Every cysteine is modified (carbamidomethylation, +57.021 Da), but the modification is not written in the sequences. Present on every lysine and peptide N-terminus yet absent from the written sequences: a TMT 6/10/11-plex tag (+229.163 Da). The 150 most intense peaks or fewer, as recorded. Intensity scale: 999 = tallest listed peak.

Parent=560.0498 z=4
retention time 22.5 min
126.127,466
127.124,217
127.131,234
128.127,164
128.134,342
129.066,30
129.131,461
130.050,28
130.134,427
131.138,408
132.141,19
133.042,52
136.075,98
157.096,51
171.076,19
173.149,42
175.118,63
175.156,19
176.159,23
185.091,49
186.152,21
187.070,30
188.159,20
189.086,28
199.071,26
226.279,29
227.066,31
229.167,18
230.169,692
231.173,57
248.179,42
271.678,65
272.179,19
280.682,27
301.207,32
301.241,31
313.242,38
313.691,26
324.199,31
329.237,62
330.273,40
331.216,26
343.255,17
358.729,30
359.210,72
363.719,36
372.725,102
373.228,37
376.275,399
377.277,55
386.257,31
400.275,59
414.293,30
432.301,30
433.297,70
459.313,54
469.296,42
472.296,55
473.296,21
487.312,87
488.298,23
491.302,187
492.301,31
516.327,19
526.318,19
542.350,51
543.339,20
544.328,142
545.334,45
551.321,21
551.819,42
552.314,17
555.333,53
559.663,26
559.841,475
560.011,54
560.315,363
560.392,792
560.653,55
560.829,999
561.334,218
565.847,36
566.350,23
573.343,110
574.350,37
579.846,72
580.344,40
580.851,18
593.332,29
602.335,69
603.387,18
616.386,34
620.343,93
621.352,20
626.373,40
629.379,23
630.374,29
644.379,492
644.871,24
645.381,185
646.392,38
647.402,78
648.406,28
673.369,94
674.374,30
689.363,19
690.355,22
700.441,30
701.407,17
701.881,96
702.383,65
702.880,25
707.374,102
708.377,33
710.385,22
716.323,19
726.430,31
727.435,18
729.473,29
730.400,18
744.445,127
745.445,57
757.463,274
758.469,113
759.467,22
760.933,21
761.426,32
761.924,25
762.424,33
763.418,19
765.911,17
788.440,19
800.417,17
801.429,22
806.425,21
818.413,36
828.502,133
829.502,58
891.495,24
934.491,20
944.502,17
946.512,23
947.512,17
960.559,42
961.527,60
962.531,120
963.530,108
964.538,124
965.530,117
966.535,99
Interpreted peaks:
mz,ion
126.127,reporter
127.124,reporter
127.131,reporter
128.127,reporter
128.134,reporter
129.131,reporter
130.134,reporter
131.138,reporter
132.141,reporter isotope
230.169,tag ion
231.173,tag ion isotope
301.241,a1
329.237,b1
376.275,y1
377.277,y1 isotope
400.275,b2
459.313,a3
469.296,b3-H2O
491.302,y2
492.301,y2 isotope
526.318,b4-H2O
544.328,b4
545.334,b4 isotope
579.846,b7++
580.344,b7++ isotope
602.335,y3-H2O
620.343,y3
621.352,y3 isotope
673.369,b5
674.374,b5 isotope
689.363,y4-H2O
690.355,y4-NH3
701.881,b9++
702.383,b9++ isotope
702.880,b9++ 2nd isotope
707.374,y4
708.377,y4 isotope
765.911,b10++
800.417,b11-H2O++
801.429,b6
818.413,y5-NH3
Best candidate: VASGEQKEDQSEDK
Probability correct: 99%
Theoretical neutral mass: 2236.1792 Da | Precursor mass error: -4.0 ppm | Explained intensity: 41% | Bonds covered: 11 of 13 | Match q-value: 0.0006 | Protein match: Transforming growth factor beta-1-induced transcript 1 protein (TGFB1I1, O43294) | Position in protein: 120-133 | Protein's organism: Homo sapiens

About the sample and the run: Material from Homo sapiens was analysed. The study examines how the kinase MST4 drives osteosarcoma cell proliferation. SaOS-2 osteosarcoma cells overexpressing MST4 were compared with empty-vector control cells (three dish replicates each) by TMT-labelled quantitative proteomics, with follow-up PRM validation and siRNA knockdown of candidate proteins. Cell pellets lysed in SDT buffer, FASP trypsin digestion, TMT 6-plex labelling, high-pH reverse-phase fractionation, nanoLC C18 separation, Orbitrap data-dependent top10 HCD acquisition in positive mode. Digestion was done with trypsin. Measured on Orbitrap Fusion (HCD).